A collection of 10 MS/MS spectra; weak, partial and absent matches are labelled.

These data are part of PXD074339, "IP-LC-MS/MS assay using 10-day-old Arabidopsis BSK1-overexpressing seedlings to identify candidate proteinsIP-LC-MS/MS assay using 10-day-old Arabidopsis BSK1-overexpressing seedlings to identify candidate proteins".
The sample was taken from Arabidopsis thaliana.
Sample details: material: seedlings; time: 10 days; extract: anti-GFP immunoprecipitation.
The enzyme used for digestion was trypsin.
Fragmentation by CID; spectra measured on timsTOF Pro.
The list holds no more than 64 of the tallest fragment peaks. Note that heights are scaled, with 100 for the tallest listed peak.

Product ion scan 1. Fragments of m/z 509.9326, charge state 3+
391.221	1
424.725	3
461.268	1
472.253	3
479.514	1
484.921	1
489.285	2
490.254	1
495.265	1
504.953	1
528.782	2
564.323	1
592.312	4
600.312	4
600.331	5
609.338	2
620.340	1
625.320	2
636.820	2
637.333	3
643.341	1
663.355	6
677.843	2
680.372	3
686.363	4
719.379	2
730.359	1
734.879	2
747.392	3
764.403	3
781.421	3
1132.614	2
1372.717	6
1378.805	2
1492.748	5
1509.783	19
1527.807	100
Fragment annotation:
y4	609.338
y5	680.372
y6	781.421
y6^2	391.221
y8^2	528.782
y10^2	636.820
y11^2	686.363
b4	472.253
b5	600.312
b6	747.392
b7^2	424.725
y3-NH3	461.268
y4-NH3	592.312
y5-NH3	663.355
y6-NH3	764.403
y11-NH3^2	677.843
b6-NH3	730.359
parent	1527.807
Peptide call: RVSEQFTAMFRR - near certain

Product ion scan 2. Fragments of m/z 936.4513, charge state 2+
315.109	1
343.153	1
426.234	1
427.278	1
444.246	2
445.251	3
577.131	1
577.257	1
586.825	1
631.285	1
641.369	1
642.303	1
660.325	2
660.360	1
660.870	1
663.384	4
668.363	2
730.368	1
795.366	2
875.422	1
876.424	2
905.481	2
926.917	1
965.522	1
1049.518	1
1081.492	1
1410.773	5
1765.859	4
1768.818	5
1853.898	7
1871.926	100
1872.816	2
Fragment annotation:
y8	905.481
b4	444.246
b6	660.325
b10	1081.492
b4-H2O	426.234
b6-H2O	642.303
Peptide call: SKLDSESYGNQNSTITK - very likely

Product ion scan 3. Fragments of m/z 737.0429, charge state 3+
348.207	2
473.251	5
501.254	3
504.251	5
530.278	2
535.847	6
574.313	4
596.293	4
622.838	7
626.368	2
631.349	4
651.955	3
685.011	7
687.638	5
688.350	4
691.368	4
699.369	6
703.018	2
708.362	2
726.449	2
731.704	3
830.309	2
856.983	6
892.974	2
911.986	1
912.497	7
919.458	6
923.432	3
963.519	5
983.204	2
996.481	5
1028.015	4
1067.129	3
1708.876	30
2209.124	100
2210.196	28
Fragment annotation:
y7	726.449
y9	912.497
y14^2	699.369
y17	1708.876
b5	501.254
parent	2209.124
Peptide call: GVVMNPVDHPHGGGEGRAPIGR - toss-up

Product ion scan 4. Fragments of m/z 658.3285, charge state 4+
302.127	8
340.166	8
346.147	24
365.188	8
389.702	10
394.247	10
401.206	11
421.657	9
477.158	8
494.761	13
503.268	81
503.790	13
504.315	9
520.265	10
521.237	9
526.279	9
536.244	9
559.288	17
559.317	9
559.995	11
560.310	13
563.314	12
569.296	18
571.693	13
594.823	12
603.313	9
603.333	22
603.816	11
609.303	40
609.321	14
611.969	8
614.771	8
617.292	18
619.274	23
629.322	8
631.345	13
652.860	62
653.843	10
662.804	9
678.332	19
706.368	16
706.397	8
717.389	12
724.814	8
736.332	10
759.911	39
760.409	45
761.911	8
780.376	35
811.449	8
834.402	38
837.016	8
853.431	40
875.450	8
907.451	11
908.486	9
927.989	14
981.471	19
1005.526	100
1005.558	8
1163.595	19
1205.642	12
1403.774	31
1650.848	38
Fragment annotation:
y5^2	340.166
y6	780.376
y7	908.486
y8	1005.526
y8^2	503.268
y10	1205.642
y10^2	603.313
y11^2	652.860
y12	1403.774
y13^2	759.911
b5	609.303
b8	834.402
b9	981.471
y8-NH3^2	494.761
y10-NH3^2	594.823
b16-NH3^2	853.431
parent-H2O^4	653.843
int MDV	346.147
int DVVS	401.206
y10^2 13C	603.816
y13^2 13C	760.409
Peptide call: TDKTYPAGFMDVVSIPKTNENFR - very likely

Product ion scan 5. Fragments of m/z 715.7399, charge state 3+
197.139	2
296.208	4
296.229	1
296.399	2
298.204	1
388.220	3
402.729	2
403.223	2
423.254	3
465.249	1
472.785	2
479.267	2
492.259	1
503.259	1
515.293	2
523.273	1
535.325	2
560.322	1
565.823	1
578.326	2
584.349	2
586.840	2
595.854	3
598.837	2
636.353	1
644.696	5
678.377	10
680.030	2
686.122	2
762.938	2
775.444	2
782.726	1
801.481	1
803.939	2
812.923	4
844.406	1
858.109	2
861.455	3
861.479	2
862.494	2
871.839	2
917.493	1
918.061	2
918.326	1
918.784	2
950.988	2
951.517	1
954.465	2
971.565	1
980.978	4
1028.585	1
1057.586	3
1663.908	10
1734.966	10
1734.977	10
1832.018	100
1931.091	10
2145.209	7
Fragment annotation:
y4	523.273
y5	636.353
y7^2	402.729
y8	861.455
y10	1057.586
y15^2	775.444
y16^2	803.939
y17	1663.908
y18	1734.966
y19	1832.018
y20	1931.091
b7-H2O	578.326
b13-H2O^2	584.349
parent	2145.209
Peptide call: LTVPAGGARPAPPVGPALGQYR - very likely
Protein: Large ribosomal subunit protein uL11m (AXX17_At4g40520, A0A384KJP0)
Residues: 19-40

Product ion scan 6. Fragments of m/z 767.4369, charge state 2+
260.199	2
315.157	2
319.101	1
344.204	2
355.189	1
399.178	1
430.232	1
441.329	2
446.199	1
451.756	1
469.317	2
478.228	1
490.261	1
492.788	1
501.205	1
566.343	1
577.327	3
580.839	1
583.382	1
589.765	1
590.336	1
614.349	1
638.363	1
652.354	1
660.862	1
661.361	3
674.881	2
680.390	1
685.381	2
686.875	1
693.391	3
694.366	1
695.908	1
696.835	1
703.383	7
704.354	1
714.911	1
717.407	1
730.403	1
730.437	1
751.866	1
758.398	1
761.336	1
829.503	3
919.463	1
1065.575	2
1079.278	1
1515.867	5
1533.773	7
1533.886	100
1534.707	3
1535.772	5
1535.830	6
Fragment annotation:
y2	260.199
y4	490.261
y9	1065.575
y12^2	674.881
y13^2	703.383
b5	469.317
b7	730.437
b8	829.503
b6-NH3	566.343
b13-H2O^2	685.381
parent	1533.886
Peptide call: KGVAINFVKSDDIK - very likely

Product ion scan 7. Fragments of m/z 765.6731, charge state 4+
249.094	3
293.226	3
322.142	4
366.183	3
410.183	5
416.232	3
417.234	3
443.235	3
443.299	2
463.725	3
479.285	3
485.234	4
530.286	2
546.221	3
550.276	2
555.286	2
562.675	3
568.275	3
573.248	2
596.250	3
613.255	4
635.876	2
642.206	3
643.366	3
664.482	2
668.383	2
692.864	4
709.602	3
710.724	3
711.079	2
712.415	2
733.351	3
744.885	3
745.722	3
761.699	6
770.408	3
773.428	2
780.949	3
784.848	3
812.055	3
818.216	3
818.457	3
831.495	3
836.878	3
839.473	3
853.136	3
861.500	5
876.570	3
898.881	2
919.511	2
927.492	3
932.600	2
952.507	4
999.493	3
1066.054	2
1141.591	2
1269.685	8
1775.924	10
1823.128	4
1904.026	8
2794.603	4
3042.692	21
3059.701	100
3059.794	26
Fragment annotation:
y4	416.232
y6	643.366
y8	927.492
y10	1141.591
y11	1269.685
y12^2	692.864
y15	1775.924
y16	1904.026
y16^2	952.507
y18^3	710.724
y21^3	818.457
b3	366.183
b13^2	780.949
b2-H2O	249.094
parent	3059.701
Peptide call: EHVIKPIIPEKYLDDKTIFHLNPSGR - very likely

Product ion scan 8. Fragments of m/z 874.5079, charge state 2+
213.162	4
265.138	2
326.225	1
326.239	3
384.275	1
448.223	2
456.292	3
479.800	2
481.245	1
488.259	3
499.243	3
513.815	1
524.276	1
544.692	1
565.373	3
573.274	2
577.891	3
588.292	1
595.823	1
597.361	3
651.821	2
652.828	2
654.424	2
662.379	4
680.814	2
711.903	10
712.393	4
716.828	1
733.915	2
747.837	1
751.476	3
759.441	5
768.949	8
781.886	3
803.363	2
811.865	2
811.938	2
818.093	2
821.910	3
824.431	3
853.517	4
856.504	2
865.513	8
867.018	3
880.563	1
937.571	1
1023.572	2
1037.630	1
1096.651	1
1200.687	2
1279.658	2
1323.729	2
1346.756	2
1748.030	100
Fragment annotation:
y9	1037.630
y13	1323.729
y14^2	711.903
b2	213.162
b6	597.361
b14	1346.756
y3-H2O	384.275
y15-H2O^2	759.441
parent-H2O^2	865.513
parent	1748.030
Peptide call: LVIVGDGGTGKTTFVKR - very likely

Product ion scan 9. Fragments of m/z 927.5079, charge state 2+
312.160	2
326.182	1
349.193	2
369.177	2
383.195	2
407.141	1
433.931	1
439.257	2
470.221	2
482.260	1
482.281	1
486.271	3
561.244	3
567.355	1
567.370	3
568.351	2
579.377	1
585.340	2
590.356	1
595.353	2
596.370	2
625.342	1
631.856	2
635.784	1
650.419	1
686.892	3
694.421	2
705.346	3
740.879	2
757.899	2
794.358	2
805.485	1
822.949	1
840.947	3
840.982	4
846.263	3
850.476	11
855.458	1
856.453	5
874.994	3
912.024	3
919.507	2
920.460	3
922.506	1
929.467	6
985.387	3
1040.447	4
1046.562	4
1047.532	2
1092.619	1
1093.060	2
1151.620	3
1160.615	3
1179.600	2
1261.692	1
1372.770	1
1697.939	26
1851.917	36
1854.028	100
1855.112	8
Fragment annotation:
y10	1046.562
y11	1160.615
y13	1372.770
y13^2	686.892
y16	1697.939
b4	369.177
b5	482.260
b6	595.353
b7	694.421
b9	922.506
b12	1151.620
a6	567.355
parent	1854.028
Peptide call: GVPDIIVNNAGTINKNSK - very likely

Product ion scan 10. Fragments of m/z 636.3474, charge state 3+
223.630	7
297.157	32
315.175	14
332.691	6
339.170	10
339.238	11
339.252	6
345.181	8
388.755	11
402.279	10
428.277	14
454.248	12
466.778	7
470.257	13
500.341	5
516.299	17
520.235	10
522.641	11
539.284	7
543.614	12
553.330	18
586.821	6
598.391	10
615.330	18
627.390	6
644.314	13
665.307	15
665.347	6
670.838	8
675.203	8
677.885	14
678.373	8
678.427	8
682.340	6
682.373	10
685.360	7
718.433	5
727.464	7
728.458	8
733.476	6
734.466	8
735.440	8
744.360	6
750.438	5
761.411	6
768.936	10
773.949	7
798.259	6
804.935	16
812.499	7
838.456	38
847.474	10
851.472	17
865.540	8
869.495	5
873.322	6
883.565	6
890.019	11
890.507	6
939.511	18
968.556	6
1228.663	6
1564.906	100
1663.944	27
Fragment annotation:
y4	553.330
y5	682.373
y7	838.456
y8	939.511
y8^2	470.257
y12^2	677.885
y14	1564.906
y15	1663.944
b9	869.495
b10	968.556
y5-NH3	665.347
y14-H2O^2	773.949
b7-NH3^2	332.691
b8-H2O	750.438
b9-H2O	851.472
Peptide call: EGGVPLKSTVTGVEMFKK - very likely